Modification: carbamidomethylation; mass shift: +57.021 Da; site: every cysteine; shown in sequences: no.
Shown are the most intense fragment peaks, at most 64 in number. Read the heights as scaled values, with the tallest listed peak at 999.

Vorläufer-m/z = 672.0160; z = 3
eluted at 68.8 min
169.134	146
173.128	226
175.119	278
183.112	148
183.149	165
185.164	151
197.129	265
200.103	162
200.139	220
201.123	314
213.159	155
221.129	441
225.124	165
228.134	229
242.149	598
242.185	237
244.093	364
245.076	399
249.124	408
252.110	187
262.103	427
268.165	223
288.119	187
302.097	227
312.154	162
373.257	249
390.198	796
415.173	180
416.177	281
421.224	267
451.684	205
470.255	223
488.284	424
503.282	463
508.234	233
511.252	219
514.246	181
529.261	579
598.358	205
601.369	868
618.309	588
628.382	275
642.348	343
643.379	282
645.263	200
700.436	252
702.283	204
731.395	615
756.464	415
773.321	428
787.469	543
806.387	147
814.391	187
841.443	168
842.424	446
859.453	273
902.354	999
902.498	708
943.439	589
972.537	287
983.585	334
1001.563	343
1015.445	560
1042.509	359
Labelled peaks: 262.10 y2+ +QD; 390.20 y3+ +K; 503.28 y4+ +L; 618.31 y5+ +D; 731.40 y6+ +L; 859.45 y7+ +Q; 972.54 y8+ +L; 201.12 b2+ +IS; 529.26 b5+ +EAQ; 642.35 b6+ +I; 814.39 b8+ +GD; 943.44 b9+ +E; 1042.51 b10+ +V; 244.09 y2-H2O+; 245.08 y2-NH3+; 841.44 y7-H2O+; 842.42 y7-NH3+; 421.22 y7-H2O++; 183.11 b2-H2O+; 312.15 b3-H2O+; 511.25 b5-H2O+; 173.13 a2+; 288.12 int SEA; 302.10 int GDE; 416.18 int SEAQ
Best hit: ISEAQIGDEVLQLDLKQD
Assignment confidence: 99%
Alternative assignments: none close
PTMs: none
Molecular formula: C86H144N22O33
Mass error: -0.2 ppm
Matched intensity: 42%
Cleavages seen: 12 of 17
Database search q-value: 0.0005
Taxon: Psylliodes chrysocephalus

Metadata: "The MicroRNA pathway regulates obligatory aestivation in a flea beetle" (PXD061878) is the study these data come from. The sample is from Psylliodes chrysocephalus. Experimental condition: material: whole body, adult females (pool of 4). The peptides result from digestion with trypsin. Instrument: Q Exactive (fragmentation by HCD).